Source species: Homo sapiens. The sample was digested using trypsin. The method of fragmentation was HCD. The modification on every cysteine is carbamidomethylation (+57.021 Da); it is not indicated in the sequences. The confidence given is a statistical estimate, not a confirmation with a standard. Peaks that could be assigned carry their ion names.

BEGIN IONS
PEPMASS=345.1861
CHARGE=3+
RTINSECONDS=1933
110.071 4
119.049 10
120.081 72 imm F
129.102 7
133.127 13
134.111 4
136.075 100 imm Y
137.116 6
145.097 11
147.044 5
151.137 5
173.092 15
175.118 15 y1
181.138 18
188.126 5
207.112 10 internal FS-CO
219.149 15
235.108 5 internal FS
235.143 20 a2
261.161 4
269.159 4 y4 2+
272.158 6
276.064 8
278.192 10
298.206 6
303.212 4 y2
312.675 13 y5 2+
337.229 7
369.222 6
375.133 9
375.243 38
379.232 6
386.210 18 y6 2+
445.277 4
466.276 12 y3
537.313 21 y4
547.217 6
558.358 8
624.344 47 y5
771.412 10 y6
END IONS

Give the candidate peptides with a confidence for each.
YVFSAYKR 0.99